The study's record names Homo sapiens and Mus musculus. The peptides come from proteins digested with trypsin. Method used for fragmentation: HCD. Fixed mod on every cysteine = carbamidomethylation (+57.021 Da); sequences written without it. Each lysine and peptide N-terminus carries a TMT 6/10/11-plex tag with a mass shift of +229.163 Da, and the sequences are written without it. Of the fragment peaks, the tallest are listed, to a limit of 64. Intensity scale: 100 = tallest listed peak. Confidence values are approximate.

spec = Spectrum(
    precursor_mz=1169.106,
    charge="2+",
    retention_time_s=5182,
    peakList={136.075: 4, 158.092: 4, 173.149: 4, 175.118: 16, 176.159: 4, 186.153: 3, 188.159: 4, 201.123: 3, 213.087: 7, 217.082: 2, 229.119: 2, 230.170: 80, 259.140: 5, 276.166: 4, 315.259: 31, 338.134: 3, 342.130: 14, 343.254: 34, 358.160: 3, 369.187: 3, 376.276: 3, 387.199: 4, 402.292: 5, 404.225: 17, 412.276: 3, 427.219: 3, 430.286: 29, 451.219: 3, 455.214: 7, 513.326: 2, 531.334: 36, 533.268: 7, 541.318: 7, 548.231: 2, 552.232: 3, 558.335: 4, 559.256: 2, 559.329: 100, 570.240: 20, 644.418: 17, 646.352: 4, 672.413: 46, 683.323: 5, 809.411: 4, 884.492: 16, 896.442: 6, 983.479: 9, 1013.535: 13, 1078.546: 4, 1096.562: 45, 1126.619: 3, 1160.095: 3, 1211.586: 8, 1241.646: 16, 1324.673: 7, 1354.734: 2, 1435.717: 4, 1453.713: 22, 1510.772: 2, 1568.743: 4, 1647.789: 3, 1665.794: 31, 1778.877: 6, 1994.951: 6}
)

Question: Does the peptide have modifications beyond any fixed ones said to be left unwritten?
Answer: No, nothing to report.

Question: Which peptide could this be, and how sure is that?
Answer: {"ISELPDEIDISSYIEQTR": 0.99}

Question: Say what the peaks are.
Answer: imm(Y) (136.075), y1-NH3+ (158.092), y1+ (175.118), internal IS (201.123), internal PD (213.087), internal SE (217.082), internal ID (229.119), intact tag (230.170), y2-NH3+ (259.140), y2+ (276.166), a1+ (315.259), internal SSY (338.134), internal PDE (342.130), b1+ (343.254), internal DEI (358.160), y3-NH3+ (387.199), a2+ (402.292), y3+ (404.225), b2-H2O+ (412.276), internal SELP (427.219), b2+ (430.286), internal ISSY (451.219), internal ELPD (455.214), a3+ (531.334), y4+ (533.268), b3-H2O+ (541.318), b3+ (559.329), internal PDEID (570.240), a4+ (644.418), y5+ (646.352), b4+ (672.413), internal PDEIDI (683.323), y6+ (809.411), b6+ (884.492), y7+ (896.442), y8+ (983.479), b7+ (1013.535), y9-H2O+ (1078.546), y9+ (1096.562), b8+ (1126.619), prec-H2O++ (1160.095), y10+ (1211.586), b9+ (1241.646), y11+ (1324.673), b10+ (1354.734), y12-H2O+ (1435.717), y12+ (1453.713), b12-H2O+ (1510.772), y13+ (1568.743), y14-H2O+ (1647.789), y14+ (1665.794), y15+ (1778.877), y17+ (1994.951)

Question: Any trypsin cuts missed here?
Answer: Missed cleavages: none.

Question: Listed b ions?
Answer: b1, b2, b3, b4, b6, b7, b8, b9 and b10.